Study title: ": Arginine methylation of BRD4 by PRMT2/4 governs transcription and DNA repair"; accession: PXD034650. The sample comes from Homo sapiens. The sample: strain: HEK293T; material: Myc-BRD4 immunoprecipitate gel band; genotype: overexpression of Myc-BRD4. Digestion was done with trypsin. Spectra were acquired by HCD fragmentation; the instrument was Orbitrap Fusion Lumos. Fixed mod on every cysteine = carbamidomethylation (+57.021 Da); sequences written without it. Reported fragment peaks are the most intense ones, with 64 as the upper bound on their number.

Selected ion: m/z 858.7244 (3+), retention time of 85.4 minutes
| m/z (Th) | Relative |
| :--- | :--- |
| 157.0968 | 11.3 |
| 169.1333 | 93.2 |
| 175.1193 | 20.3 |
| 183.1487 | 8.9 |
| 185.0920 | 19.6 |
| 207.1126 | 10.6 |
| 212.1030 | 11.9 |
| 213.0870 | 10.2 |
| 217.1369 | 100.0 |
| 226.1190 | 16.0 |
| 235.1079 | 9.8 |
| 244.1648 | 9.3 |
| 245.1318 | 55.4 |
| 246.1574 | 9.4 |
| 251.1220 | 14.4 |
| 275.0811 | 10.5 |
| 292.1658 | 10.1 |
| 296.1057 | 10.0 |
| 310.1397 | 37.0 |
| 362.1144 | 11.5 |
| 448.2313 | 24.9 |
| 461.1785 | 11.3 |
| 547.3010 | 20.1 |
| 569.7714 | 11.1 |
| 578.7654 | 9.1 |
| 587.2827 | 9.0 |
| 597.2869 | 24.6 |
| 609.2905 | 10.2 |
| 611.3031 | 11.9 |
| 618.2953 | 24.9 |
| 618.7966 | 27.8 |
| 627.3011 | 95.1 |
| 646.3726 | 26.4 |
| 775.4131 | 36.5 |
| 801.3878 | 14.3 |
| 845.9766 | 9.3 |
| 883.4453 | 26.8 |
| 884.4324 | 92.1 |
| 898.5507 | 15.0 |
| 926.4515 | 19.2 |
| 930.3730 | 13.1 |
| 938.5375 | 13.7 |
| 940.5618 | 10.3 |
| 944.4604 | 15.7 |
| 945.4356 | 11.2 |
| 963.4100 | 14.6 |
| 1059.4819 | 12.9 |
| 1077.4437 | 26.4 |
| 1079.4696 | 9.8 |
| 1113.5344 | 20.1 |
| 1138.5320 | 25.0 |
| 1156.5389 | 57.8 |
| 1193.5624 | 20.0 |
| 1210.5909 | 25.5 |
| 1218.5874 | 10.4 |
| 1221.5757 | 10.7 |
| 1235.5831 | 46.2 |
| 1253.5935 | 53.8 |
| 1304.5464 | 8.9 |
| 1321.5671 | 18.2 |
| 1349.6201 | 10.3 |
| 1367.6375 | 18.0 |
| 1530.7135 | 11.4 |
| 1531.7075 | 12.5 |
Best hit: unidentified